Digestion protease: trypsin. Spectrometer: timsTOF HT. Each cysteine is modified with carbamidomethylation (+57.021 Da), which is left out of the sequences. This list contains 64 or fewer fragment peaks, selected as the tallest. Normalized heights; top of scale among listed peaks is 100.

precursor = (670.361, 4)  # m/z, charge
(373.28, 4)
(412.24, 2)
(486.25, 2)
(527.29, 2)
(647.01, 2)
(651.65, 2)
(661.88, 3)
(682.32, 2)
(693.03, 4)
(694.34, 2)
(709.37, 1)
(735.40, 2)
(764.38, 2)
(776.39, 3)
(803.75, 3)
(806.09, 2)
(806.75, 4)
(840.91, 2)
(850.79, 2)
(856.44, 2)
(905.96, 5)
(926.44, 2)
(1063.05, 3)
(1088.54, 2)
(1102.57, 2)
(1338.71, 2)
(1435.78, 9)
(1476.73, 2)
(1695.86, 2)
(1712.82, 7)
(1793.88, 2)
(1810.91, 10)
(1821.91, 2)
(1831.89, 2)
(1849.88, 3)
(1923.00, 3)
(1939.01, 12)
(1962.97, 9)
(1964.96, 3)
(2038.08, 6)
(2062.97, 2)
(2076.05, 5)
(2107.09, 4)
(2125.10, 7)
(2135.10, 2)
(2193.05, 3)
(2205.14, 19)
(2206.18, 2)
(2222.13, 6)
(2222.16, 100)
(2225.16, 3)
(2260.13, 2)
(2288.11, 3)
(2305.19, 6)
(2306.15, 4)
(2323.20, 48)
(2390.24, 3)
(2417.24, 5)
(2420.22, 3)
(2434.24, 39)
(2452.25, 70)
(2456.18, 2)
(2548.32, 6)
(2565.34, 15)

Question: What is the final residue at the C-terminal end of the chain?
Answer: Lysine [K].

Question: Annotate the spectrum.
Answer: [(373.28, "y3 +LLK"), (1435.78, "y12"), (1695.86, "y14 +EM"), (1810.91, "y15 +D"), (905.96, "y15²⁺"), (1939.01, "y16 +K"), (647.01, "y16³⁺"), (2038.08, "y17 +V"), (2125.10, "y18 +S"), (1063.05, "y18²⁺"), (2222.16, "y19 +P"), (2323.20, "y20 +T"), (2452.25, "y21 +E"), (2565.34, "y22 +I"), (2306.15, "b20"), (1793.88, "y15-NH3"), (2107.09, "y18-H2O"), (2205.14, "y19-NH3"), (1102.57, "y19-H2O²⁺"), (2305.19, "y20-H2O"), (2434.24, "y21-H2O"), (2548.32, "y22-NH3"), (2288.11, "b20-H2O")]

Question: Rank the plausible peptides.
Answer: LIETPSVKDEMNGTFRVNHHLLK 99%

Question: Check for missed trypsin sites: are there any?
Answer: 2, on the C-terminal side of K8 and R16.